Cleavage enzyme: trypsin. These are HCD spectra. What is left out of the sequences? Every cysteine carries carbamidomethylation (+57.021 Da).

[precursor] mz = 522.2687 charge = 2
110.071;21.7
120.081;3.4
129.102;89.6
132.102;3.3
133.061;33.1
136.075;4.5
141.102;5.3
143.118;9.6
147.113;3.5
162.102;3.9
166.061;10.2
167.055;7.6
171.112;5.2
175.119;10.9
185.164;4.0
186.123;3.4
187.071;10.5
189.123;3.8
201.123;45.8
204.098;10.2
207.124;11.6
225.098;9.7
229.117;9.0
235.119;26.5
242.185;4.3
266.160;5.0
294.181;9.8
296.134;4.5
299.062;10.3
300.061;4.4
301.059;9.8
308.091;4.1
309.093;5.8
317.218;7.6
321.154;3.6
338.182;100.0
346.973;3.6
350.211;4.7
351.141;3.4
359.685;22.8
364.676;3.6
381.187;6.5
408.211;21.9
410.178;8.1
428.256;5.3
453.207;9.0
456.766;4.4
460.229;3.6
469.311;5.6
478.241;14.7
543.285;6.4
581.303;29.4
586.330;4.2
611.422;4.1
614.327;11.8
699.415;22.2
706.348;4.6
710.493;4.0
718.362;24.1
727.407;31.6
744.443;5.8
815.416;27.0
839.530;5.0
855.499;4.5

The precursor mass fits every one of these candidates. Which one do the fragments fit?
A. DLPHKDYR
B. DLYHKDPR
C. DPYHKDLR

A, i.e. DLPHKDYR. Matched b and y ions stand at 10 for A, 4 for B and 2 for C.

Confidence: confident, 99%
Peak annotations: H immonium (110.071); Y immonium (136.075); y1+ (175.119); a2+ (201.123); internal PH-CO (207.124); b2+ (229.117); internal PH (235.119); internal HK (266.160); y2-NH3+ (321.154); y2+ (338.182); y5++ (359.685); internal HKD (381.187); y6++ (408.211); y3+ (453.207); internal PHKD (478.241); y4+ (581.303); b6+ (706.348); y5+ (718.362); y6+ (815.416)